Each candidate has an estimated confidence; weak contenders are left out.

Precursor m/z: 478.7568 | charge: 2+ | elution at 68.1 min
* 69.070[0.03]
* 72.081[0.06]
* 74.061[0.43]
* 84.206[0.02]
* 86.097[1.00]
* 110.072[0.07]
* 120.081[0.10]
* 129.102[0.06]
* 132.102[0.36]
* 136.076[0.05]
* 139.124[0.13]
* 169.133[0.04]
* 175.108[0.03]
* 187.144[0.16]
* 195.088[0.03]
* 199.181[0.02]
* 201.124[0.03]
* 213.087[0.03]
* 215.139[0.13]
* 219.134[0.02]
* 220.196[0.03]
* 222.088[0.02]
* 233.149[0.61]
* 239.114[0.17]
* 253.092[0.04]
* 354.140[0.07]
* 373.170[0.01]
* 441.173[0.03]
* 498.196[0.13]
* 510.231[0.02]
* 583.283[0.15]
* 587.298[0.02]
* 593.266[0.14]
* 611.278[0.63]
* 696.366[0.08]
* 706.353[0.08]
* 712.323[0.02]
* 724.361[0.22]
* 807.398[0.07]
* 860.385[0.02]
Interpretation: THDSGLITI (firm, 99%)
Elemental formula: C41H69N11O15
Calculated mass: 955.4975 Da
Intensity explained: 83%
Bond coverage: 7 of 8
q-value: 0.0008
Precursor neutral mass: 955.499 Da
Stretches of unproven order: T1-H2
Fragment assignments: 74.061: a1 | 86.097: L/I immonium | 110.072: H immonium | 132.102: y1 | 215.139: y2-H2O | 233.149: y2 | 239.114: b2 | 253.092: int. HD | 354.140: b3 | 373.170: int. DSGL | 441.173: b4 | 498.196: b5 | 583.283: a6 | 593.266: b6-H2O | 611.278: b6 | 696.366: a7 | 706.353: b7-H2O | 724.361: b7 | 807.398: b8-H2O

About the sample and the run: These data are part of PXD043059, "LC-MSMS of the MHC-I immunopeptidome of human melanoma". The biological source of the sample is Homo sapiens. Sample preparation did not include digestion with a protease. These spectra were measured on orbitrap.